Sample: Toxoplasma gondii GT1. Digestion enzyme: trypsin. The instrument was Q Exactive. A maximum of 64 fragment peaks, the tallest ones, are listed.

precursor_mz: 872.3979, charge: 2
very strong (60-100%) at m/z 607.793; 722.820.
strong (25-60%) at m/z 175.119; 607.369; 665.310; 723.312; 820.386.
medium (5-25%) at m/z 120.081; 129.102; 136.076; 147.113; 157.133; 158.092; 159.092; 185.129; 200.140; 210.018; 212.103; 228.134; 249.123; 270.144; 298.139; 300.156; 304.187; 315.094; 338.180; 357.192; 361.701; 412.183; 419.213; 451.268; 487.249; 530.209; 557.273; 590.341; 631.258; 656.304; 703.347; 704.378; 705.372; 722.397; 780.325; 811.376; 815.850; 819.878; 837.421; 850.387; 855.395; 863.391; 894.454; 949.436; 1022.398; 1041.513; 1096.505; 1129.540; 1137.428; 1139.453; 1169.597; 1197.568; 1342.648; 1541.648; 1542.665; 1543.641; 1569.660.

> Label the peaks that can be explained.
y1 at 175.119 | y2 at 338.180 | y3 at 451.268 | y4 at 607.369 | y5 at 722.397 | y6 at 837.421 | y8++ at 557.273 | y9++ at 607.793 | y10++ at 665.310 | y11++ at 722.820 | y12++ at 780.325 | y13++ at 815.850 | b2 at 185.129 | b3 at 300.156 | b5 at 530.209 | b6 at 631.258 | b9 at 1022.398 | b10 at 1137.428 | b13 at 1569.660 | y1-NH3 at 158.092 | y4-NH3 at 590.341 | y5-H2O at 704.378 | y5-NH3 at 705.372 | y6-NH3 at 820.386 | y7-NH3 at 949.436 | y8-NH3 at 1096.505 | y9-NH3 at 1197.568 | y10-H2O++ at 656.304 | y12-H2O at 1541.648 | a2 at 157.133 | precursor-H2O++ at 863.391 | int(TF) at 249.123 | imm(F) at 120.081 | imm(Y) at 136.076

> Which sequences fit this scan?
* LADDDTFEDDRLYR (99%)

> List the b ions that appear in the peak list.
b2, b3, b5, b6, b9, b10 and b13.